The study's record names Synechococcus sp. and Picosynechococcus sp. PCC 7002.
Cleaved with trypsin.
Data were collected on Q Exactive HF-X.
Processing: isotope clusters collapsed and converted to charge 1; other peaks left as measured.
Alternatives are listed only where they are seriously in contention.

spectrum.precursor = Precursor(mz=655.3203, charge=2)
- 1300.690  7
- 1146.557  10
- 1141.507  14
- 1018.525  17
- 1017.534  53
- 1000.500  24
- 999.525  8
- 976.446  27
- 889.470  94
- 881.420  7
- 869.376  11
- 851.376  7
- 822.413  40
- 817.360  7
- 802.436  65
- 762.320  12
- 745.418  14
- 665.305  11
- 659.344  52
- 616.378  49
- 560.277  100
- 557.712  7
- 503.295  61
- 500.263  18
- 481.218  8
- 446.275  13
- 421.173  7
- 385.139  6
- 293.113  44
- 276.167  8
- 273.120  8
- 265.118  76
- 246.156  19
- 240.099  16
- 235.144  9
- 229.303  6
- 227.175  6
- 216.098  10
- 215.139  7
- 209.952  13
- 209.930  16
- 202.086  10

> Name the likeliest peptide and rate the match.
YEQSGELGGLTR
ID confidence: high, 99%
Not ruled out: none

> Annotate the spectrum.
int. LT (215.14) | int. QS (216.10) | a2+ (265.12) | int. QSG (273.12) | y2+ (276.17) | b2+ (293.11) | b3+ (421.17) | y4+ (446.28) | y10-H2O++ (500.26) | y5+ (503.30) | y6+ (616.38) | y7+ (745.42) | y8+ (802.44) | y9+ (889.47) | y10-H2O+ (999.53) | y10-NH3+ (1000.50) | y10+ (1017.53) | y11+ (1146.56)

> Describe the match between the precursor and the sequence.
The mass error is -3.8 ppm, as the calculated m/z is 655.3228.

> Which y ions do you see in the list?
y2, y4, y5, y6, y7, y8, y9, y10 and y11.

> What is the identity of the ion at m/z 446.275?
For m/z 446.275, the assignment is y4+: the last 4 residues (GLTR), charge 1+.